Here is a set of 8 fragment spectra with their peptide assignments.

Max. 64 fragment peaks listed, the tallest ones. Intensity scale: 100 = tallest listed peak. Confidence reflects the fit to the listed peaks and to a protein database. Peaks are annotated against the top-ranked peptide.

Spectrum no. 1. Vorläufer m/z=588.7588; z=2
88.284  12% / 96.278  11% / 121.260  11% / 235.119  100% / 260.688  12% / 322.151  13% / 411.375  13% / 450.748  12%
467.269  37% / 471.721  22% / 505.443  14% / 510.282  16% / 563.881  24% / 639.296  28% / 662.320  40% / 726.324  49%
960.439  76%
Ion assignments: 639.296 -> y5; 726.324 -> y6; 960.439 -> y8; 471.721 -> y8-H2O 2+; 322.151 -> int. PHS
Proposed peptides:
1. TDPHSPGM(ox)YR, fairly high, 85%

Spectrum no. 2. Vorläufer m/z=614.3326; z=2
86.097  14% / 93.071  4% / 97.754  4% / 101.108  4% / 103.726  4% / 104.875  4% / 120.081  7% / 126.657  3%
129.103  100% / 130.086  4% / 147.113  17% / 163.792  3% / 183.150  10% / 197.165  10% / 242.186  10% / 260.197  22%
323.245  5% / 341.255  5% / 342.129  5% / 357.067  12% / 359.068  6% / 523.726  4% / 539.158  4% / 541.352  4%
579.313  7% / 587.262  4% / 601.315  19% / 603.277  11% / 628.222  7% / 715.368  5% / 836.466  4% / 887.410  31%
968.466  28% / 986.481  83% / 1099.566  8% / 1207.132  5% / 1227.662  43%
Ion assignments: 147.113 -> y1; 260.197 -> y2; 601.315 -> y5; 715.368 -> y6; 887.410 -> y8; 986.481 -> y9; 1099.566 -> y10; 242.186 -> b2; 341.255 -> b3; 968.466 -> b9; 129.103 -> y1-H2O; 130.086 -> y1-NH3; 323.245 -> b3-H2O; 101.108 -> a1; 1227.662 -> precursor; 342.129 -> int. PED; 86.097 -> imm L/I
Proposed peptides:
1. KIVGDNPEDIK, high, 99%

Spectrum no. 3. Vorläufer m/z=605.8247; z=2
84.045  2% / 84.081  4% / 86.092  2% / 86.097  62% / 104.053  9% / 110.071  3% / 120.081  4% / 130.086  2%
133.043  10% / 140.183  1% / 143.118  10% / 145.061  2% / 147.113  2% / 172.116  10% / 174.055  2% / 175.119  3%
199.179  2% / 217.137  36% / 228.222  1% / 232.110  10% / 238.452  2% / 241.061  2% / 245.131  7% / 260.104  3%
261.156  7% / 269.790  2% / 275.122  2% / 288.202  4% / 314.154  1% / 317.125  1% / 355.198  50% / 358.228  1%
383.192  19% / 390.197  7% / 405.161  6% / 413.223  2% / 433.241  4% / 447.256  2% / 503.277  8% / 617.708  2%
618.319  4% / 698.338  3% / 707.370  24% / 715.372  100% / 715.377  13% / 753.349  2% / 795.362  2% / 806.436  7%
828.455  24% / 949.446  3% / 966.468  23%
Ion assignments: 175.119 -> y1; 288.202 -> y2; 618.319 -> y5; 715.372 -> y6; 828.455 -> y7; 383.192 -> b4; 707.370 -> b7; 84.045 -> a1; 355.198 -> a4; 86.097 -> imm L/I
Proposed peptides:
1. (pyro)-QTGILPNSELR, high, 99%

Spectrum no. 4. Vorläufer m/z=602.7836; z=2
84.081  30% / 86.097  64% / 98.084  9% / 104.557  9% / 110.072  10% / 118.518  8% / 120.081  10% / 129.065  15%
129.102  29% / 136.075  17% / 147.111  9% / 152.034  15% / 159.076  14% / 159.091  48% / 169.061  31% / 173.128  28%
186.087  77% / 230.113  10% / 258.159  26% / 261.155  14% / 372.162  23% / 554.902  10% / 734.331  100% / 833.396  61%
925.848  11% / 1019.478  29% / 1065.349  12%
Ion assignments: 147.111 -> y1; 261.155 -> y2; 734.331 -> y7; 833.396 -> y8; 1019.478 -> y9; 186.087 -> b2; 372.162 -> b3; 129.102 -> y1-H2O; 169.061 -> b2-NH3; 84.081 -> imm K-NH3; 159.091 -> imm W
Proposed peptides:
1. GQWVADDATNK, high, 99%

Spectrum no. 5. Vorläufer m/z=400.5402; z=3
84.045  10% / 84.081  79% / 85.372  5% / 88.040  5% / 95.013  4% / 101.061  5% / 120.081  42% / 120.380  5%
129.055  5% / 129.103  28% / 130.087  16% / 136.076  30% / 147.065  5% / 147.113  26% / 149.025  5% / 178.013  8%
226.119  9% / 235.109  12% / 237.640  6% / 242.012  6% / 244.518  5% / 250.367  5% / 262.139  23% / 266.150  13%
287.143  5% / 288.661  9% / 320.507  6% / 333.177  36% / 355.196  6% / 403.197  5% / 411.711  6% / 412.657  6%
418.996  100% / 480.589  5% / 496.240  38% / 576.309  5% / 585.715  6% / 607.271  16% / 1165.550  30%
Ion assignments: 147.113 -> y1; 262.139 -> y2; 333.177 -> y3; 496.240 -> y4; 129.103 -> b2 2+; 576.309 -> b5; 288.661 -> b5 2+; 130.087 -> y1-NH3; 607.271 -> y5-NH3; 355.196 -> b3-NH3; 235.109 -> int. YA; 84.045 -> imm Q-NH3; 84.081 -> imm K-NH3; 88.040 -> imm D; 120.081 -> imm F; 136.076 -> imm Y
Proposed peptides:
1. KKDFGQYADK, high, 99%

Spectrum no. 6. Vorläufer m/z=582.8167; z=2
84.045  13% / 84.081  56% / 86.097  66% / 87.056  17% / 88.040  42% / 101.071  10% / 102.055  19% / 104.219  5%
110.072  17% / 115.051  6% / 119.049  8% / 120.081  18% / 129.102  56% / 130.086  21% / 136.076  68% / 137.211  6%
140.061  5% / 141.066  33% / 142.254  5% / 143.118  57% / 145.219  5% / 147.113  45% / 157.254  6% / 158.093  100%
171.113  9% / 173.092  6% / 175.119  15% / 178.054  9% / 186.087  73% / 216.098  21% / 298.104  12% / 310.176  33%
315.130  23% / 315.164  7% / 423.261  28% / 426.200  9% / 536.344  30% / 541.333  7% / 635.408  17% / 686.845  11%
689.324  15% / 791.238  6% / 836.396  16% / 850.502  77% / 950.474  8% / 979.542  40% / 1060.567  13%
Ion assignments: 147.113 -> y1; 310.176 -> y2; 423.261 -> y3; 536.344 -> y4; 635.408 -> y5; 850.502 -> y7; 979.542 -> y8; 186.087 -> b2; 315.130 -> b3; 129.102 -> y1-H2O; 130.086 -> y1-NH3; 298.104 -> b3-NH3; 87.056 -> a1; 158.093 -> a2; 216.098 -> int. SQ; 315.164 -> int. SQV; 84.045 -> imm E-H2O; 84.081 -> imm K-NH3; 86.097 -> imm L/I; 101.071 -> imm Q; 102.055 -> imm E; 136.076 -> imm Y
Proposed peptides:
1. NAESQVLLYK, high, 99%

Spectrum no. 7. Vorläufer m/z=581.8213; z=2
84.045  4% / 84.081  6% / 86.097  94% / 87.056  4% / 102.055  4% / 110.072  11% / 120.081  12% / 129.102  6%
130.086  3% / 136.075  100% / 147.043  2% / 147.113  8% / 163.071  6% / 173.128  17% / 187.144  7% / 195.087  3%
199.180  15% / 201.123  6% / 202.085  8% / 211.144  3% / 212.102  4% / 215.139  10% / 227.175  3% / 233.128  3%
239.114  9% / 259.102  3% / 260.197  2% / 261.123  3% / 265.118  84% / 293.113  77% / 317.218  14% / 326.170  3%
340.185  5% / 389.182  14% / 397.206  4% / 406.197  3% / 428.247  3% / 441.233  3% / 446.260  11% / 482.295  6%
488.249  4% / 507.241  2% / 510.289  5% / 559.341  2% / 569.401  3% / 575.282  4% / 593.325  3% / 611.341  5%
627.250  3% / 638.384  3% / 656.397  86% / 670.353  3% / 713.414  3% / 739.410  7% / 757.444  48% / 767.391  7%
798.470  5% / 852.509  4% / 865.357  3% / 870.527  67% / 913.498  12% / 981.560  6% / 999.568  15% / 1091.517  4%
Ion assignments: 147.113 -> y1; 260.197 -> y2; 317.218 -> y3; 446.260 -> y4; 559.341 -> y5; 656.397 -> y6; 757.444 -> y7; 870.527 -> y8; 999.568 -> y9; 293.113 -> b2; 406.197 -> b3; 507.241 -> b4; 129.102 -> y1-H2O; 130.086 -> y1-NH3; 428.247 -> y4-H2O; 638.384 -> y6-H2O; 981.560 -> y9-H2O; 265.118 -> a2; 187.144 -> int. IT-CO; 211.144 -> int. PL; 215.139 -> int. IT; 340.185 -> int. PLE; 397.206 -> int. PLEG; 441.233 -> int. EITP; 510.289 -> int. PLEGL; 84.045 -> imm E-H2O; 84.081 -> imm K-NH3; 86.097 -> imm L/I; 102.055 -> imm E; 136.075 -> imm Y
Proposed peptides:
1. YEITPLEGLK, high, 99%

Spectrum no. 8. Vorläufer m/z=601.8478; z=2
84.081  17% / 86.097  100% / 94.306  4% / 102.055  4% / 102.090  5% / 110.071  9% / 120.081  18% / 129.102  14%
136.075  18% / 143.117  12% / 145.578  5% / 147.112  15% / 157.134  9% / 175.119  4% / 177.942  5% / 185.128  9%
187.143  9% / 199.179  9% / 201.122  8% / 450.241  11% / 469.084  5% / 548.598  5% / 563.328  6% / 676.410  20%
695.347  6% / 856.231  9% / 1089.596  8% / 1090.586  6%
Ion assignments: 175.119 -> y1; 450.241 -> y3; 563.328 -> y4; 676.410 -> y5; 1089.596 -> y9; 185.128 -> b2; 157.134 -> a2; 86.097 -> imm L/I; 120.081 -> imm F
Proposed peptides:
1. IADNILLFQR, high, 99%

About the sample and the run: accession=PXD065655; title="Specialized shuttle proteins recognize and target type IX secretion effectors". Biological source: Flavobacterium johnsoniae. The digesting enzyme was trypsin. Which instrument? Q Exactive Plus. Peaks come from MaxQuant's processed lists, in which most multiply charged fragments are given as 1+.